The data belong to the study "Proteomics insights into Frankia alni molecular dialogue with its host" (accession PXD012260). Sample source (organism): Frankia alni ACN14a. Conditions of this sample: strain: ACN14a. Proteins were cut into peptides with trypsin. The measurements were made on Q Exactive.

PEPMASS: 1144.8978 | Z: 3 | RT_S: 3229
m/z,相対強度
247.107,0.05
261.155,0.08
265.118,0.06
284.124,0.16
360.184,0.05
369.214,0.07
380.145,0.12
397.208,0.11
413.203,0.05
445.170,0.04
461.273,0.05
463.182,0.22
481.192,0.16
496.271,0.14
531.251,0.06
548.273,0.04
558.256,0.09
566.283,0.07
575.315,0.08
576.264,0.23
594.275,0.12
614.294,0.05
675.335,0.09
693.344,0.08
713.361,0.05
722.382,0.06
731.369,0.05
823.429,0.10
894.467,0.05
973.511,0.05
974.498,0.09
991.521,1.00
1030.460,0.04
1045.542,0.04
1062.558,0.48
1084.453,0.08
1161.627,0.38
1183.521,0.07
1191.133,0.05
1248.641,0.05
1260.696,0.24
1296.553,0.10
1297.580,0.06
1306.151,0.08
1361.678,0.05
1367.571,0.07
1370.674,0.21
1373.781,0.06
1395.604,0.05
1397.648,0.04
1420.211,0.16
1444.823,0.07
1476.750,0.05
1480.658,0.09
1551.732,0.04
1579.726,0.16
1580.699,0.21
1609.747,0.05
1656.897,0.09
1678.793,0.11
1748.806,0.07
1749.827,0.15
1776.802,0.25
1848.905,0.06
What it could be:
* SEYTLVEDDNEERPVPDAIVVAPATFNTVNK - 99%
Formula: C150H234N38O54 | Calculated monoisotopic mass: 3431.6733 Da | Mass error: -0.5 ppm | Explained intensity: 73% | Bond coverage: 20 of 30 | Source protein: Flavoprotein domain-containing protein (FRAAL5517, Q0REG0) | Protein positions: 63-93 | Species: Frankia alni | Stretches of unproven order: S1-Y3, N10-V15, P16-D17, T28-V29, N30-K31
Peak annotations: 247.107 is internal YT-H2O, 261.155 is y2, 265.118 is internal YT, 284.124 is internal PDA, 380.145 is b3, 397.208 is internal PDAI, 461.273 is y4, 463.182 is b4-H2O, 481.192 is b4, 566.283 is a5, 575.315 is y5, 576.264 is b5-H2O, 594.275 is b5, 675.335 is b6-H2O, 693.344 is b6, 722.382 is y6, 823.429 is y7, 894.467 is y8, 973.511 is y9-H2O, 974.498 is y9-NH3, 991.521 is y9, 1030.460 is b18²⁺, 1045.542 is y10-NH3, 1062.558 is y10, 1161.627 is y11, 1191.133 is y22²⁺, 1248.641 is y23²⁺, 1260.696 is y12, 1306.151 is y24²⁺, 1361.678 is y25-H2O²⁺, 1370.674 is y25²⁺, 1373.781 is y13, 1420.211 is y26²⁺, 1444.823 is y14, 1476.750 is y27²⁺, 1656.897 is y16, 1748.806 is a15, 1776.802 is b15